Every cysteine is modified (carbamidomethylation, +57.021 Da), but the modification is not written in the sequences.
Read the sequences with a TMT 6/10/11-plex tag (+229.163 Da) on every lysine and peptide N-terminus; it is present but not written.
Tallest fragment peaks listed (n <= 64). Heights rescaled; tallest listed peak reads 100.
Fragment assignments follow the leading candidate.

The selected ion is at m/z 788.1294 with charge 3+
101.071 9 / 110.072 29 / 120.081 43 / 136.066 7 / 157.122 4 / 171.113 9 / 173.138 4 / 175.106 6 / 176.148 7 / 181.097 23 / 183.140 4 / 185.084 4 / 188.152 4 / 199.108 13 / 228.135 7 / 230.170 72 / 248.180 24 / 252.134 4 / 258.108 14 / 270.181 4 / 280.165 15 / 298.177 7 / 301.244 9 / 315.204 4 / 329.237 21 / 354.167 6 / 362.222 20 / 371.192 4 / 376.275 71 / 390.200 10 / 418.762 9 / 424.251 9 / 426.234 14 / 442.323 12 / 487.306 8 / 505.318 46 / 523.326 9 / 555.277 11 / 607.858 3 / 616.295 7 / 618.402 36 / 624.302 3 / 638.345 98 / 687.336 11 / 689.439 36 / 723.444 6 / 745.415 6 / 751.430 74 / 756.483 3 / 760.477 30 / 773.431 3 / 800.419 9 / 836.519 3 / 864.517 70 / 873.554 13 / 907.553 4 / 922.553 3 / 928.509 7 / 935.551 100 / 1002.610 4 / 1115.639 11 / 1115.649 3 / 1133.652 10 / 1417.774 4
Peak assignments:
m/z 101.071: imm Q
m/z 110.072: imm H
m/z 171.113: internal-PT-CO
m/z 181.097: internal-PT-H2O
m/z 199.108: internal-PT
m/z 228.135: internal-VQ
m/z 230.170: cleaved tag
m/z 258.108: internal-QE
m/z 280.165: internal-PTV-H2O
m/z 298.177: internal-PTV
m/z 371.192: internal-QEL
m/z 376.275: y(1)+
m/z 424.251: b(2)+
m/z 426.234: internal-PTVQ
m/z 487.306: y(2)-H2O+
m/z 505.318: y(2)+
m/z 555.277: internal-PTVQE
m/z 607.858: b(10)-H2O++
m/z 618.402: y(3)+
m/z 638.345: b(4)+
m/z 689.439: y(4)+
m/z 745.415: b(12)++
m/z 751.430: b(5)+
m/z 760.477: y(5)+
m/z 836.519: a(6)+
m/z 864.517: b(6)+
m/z 873.554: y(6)+
m/z 907.553: a(7)+
m/z 935.551: b(7)+
m/z 1002.610: y(7)+
m/z 1115.639: b(9)-H2O+
m/z 1133.652: b(9)+
What it could be:
1. GHVDILAPTVQELAALEK: 0.99
Bonds covered: 13 of 17
Organism: Homo sapiens
Precursor neutral mass: 2361.366 Da
Order not fixed by the main ion series: G1-H2, V3-D4, P8-T9, V10-Q11

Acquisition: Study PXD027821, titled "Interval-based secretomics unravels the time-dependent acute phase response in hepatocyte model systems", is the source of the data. The biological material was derived from Homo sapiens. Sample conditions: material: secretome (cell culture supernatant). Cleaved with trypsin. Mass spectrometer used: Q Exactive.